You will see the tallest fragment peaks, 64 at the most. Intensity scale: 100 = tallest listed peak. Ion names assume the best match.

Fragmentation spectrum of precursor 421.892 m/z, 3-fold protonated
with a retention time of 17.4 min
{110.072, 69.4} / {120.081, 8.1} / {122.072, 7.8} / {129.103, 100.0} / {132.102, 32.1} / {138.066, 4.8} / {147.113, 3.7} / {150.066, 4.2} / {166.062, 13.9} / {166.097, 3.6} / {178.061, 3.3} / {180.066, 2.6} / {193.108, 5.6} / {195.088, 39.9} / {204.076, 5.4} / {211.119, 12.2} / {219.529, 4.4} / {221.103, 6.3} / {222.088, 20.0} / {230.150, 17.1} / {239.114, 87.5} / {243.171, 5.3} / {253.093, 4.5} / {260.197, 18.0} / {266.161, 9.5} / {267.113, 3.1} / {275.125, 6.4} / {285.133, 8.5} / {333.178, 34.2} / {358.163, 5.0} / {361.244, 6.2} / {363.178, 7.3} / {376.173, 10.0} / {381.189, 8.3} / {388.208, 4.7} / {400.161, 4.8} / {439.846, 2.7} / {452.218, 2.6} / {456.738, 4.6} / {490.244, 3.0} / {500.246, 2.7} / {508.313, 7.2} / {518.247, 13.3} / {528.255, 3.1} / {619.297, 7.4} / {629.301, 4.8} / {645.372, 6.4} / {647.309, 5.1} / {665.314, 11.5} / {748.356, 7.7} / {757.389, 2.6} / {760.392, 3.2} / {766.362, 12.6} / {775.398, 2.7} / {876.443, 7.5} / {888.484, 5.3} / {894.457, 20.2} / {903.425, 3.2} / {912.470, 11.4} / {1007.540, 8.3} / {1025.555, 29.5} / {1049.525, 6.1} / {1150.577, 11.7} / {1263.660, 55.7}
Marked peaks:
239.114: b2+
110.072: Imm-H
1263.660: precursor+
132.102: y1+
1025.555: y8+
260.197: y2+
518.247: internal-HHKD
211.119: a2+
376.173: b3+
381.189: internal-HKD
1007.540: y8-H2O+
120.081: Imm-F
619.297: b5+
508.313: y4+
645.372: y5+
221.103: b2-H2O+
361.244: y3+
243.171: y2-NH3+
358.163: b3-H2O+
400.161: internal-DHF
388.208: y9+++
903.425: b7+
760.392: y6+
528.255: internal-KDHF
452.218: b7++
First choice: THHKDHFTKL
Conf.: almost certain, 99%
PTMs: none; Molecular formula: C57H86N18O15; Monoisotopic mass: 1262.6520 Da; Share of listed intensity explained: 49%; Bonds covered: 9 of 9; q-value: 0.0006; Protein: T-complex protein 1 subunit beta (CCT2, P78371); Protein's organism: Homo sapiens; Precursor neutral mass: 1262.654 Da; Residues whose order the peaks leave open: none

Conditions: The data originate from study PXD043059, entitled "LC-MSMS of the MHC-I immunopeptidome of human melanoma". Taxonomy: Homo sapiens. Experimental condition: extract: MHC class I immunoprecipitated peptides. These peptides were analyzed without prior protease digestion. MS instrument: orbitrap.